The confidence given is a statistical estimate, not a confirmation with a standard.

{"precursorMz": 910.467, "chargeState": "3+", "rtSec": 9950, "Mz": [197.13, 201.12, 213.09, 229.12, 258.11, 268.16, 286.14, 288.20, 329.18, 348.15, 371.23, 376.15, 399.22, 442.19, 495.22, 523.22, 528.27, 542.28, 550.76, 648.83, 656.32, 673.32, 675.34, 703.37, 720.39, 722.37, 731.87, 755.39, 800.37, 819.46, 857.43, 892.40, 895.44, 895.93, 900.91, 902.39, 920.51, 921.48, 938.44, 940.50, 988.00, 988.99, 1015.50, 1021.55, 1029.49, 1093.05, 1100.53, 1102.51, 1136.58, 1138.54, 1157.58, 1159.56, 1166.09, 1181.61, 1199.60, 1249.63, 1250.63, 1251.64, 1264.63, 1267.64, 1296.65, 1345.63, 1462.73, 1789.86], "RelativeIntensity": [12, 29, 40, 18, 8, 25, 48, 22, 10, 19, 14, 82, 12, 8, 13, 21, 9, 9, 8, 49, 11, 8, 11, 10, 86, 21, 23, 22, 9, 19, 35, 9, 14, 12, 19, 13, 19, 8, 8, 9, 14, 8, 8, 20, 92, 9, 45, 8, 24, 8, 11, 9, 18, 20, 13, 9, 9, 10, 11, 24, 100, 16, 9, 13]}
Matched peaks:
ion	m/z
y6	720.39
y7 +V	819.46
y8 +T	920.51
y9 +T	1021.55
y10 +D	1136.58
y11 +Q	1264.63
y13 +PT	1462.73
y13^2	731.87
y16 +PET	1789.86
y16^2	895.44
y17^2 +K(cam)	988.00
y20^2 +EQV	1166.09
b2 +DL	229.12
b3 +G	286.14
b4 +I	399.22
b5 +E	528.27
b6 +Q	656.32
b7 +V	755.39
b8 +K(cam)	940.50
b11 +PET	1267.64
y3-H2O	371.23
y19-NH3^2	1093.05
y20-NH3^2	1157.58
b11-H2O	1249.63
b11-NH3	1250.63
a2	201.12
internal VPA	268.16
b11-NH3 13C	1251.64
Top hit: DLGIEQVK(cam)PETPTQDTTVPAYLEK
Reliability: 0.90
Modifications: carbamidomethylation on K8
Formula: C120H193N29O43
Calculated mass: 2728.3807 Da
Bonds covered: 14 of 23
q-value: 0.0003
Measured neutral mass: 2728.379 Da

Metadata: Sample details: organism: Synechococcus; treatment: cyanophage infection. The digestion used trypsin. How were the spectra acquired? On Q Exactive, using HCD.